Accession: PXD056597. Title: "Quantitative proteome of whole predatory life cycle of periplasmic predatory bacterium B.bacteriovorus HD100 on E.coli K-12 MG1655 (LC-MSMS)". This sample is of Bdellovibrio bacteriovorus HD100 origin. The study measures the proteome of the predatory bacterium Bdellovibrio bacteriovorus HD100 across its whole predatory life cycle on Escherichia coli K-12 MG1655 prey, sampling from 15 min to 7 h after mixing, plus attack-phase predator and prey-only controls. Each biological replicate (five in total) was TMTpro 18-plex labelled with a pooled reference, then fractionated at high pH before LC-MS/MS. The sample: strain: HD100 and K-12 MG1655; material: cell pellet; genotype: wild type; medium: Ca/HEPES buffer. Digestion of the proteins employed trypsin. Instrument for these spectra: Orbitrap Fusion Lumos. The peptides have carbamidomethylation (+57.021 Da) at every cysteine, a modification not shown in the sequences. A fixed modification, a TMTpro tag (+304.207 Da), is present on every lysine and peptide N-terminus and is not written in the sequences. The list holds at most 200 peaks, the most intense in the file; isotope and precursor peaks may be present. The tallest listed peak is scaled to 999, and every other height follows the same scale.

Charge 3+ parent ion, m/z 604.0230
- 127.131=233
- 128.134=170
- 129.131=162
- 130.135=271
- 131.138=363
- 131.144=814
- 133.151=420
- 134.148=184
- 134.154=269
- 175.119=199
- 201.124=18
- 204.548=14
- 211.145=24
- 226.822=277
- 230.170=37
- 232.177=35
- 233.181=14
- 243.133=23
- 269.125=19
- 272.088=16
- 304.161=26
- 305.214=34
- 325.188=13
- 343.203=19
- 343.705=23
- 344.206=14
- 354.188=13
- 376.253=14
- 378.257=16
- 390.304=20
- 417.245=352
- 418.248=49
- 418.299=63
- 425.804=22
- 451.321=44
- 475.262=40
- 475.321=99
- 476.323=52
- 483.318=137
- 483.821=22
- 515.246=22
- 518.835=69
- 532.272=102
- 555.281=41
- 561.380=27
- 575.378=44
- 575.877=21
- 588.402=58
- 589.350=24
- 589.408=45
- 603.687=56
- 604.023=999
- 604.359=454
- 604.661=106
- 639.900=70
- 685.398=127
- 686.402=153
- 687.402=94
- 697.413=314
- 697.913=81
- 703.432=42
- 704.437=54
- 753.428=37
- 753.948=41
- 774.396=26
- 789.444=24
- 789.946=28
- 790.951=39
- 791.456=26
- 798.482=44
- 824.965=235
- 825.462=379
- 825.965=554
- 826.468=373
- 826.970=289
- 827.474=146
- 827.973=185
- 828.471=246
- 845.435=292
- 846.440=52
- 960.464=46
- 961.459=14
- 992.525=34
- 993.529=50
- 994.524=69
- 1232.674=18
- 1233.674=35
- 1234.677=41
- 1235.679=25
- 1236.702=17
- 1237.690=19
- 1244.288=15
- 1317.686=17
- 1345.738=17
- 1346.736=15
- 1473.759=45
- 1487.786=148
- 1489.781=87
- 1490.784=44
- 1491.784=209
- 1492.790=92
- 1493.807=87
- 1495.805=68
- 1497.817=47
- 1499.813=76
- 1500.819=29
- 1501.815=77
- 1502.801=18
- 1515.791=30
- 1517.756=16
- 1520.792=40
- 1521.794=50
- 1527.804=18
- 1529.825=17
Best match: LKDALEDLER, 0.99
Modifications: only the fixed ones; Elemental formula: C67[13C]14H138N16[15N]4O25; Calculated monoisotopic mass: 1809.0493 Da; Matched intensity: 52%; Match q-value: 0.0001; From protein: Nitrogen fixation specific regulatory protein NifA (nifA, Q6MRD2); Location: 482-491; Taxon: Bdellovibrio bacteriovorus
Annotation: 127.13 (reporter), 128.13 (reporter), 129.13 (reporter), 130.14 (reporter), 131.14 (reporter), 131.14 (reporter), 133.15 (reporter), 134.15 (reporter), 134.15 (reporter), 175.12 (y1), 304.16 (y2), 305.21 (intact tag), 390.30 (a1), 417.25 (y3), 418.25 (y3 iso1), 418.30 (b1), 425.80 (b2++), 483.32 (b3++), 483.82 (b3++ iso1), 515.25 (y4-NH3), 518.84 (b4++), 532.27 (y4), 575.38 (b5++), 575.88 (b5++ iso1), 604.02 (prec+++), 604.36 (prec+++ iso1), 639.90 (b6++), 697.41 (b7++), 697.91 (b7++ iso1), 753.95 (b8++), 774.40 (y6), 845.44 (y7), 846.44 (y7 iso1), 960.46 (y8)